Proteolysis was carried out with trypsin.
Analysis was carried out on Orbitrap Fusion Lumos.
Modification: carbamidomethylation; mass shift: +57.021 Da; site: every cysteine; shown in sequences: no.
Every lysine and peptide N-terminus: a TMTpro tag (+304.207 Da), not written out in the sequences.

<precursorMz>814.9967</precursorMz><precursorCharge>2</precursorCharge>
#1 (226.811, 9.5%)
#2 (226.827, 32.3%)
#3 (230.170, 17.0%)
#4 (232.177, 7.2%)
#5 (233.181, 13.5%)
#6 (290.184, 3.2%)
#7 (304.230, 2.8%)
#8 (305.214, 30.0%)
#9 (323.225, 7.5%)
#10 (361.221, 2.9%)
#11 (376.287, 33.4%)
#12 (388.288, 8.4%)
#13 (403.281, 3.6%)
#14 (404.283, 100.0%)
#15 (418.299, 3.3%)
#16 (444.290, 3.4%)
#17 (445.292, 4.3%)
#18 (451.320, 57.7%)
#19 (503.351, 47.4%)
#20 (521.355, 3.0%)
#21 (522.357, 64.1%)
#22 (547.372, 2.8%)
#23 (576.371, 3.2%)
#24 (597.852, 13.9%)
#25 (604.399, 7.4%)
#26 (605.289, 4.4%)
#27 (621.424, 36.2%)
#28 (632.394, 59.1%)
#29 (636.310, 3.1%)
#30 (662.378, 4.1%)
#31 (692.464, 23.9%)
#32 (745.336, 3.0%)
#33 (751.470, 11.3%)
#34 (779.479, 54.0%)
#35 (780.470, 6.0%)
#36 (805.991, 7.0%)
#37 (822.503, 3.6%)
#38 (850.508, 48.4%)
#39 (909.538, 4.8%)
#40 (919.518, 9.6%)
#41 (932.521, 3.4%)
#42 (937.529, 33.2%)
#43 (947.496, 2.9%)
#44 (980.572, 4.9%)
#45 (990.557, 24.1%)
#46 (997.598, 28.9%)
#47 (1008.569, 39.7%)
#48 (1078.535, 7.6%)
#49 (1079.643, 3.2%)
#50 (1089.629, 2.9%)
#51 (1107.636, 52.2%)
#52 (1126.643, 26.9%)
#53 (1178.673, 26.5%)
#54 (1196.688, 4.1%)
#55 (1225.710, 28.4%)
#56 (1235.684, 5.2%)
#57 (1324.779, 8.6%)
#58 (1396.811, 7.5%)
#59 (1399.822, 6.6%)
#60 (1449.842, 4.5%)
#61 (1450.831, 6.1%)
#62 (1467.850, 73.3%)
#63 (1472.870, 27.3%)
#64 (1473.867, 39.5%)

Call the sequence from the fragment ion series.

A precursor at m/z 814.9967 with charge 2+ means a neutral mass of 1627.979 Da.

Stepping through the y ions from the C-terminus, beginning from water plus a proton (19.018):
y1 451.320: +432.302 = K(+304.21)
y2 522.357: +71.037 = A
y3 621.424: +99.067 = V
y4 692.464: +71.040 = A
y(n) 997.598: +305.134 = a gap of unknown composition
y(n) 1126.643: +129.045 = E
y(n) 1225.710: +99.067 = V
Delta (MH+ - last y): 403.28 = V with the terminal +304.21

In the b series, reading runs from the N-terminus and begins at a proton (1.007):
b1 404.283: +403.276 = V with the terminal +304.21
b2 503.351: +99.068 = V
b3 632.394: +129.043 = E
b(n) 937.529: +305.135 = a gap of unknown composition
b(n) 1008.569: +71.040 = A
b(n) 1107.636: +99.067 = V
b(n) 1178.673: +71.037 = A
Gap between the last b ion and the whole peptide (MH+, less water): 432.30 = K(+304.21)

So far the sequence reads VVE[305.135]AVAK, with masses in place of the unread parts.

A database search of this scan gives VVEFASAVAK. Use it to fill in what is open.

Gap 305.135 -> FAS (305.138)
Peptide mass: 1627.979 Da (calculated).

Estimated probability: 0.99
What each peak is: whole tag = 305.214 | a1+ = 376.287 | b1+ = 404.283 | y1+ = 451.320 | b2+ = 503.351 | y2+ = 522.357 | a3+ = 604.399 | y3+ = 621.424 | b3+ = 632.394 | y4+ = 692.464 | prec-H2O++ = 805.991 | a6+ = 909.538 | b6-H2O+ = 919.518 | b6+ = 937.529 | y7-NH3+ = 980.572 | b7-H2O+ = 990.557 | y7+ = 997.598 | b7+ = 1008.569 | a8+ = 1079.643 | b8-H2O+ = 1089.629 | b8+ = 1107.636 | y8+ = 1126.643 | b9+ = 1178.673 | y9+ = 1225.710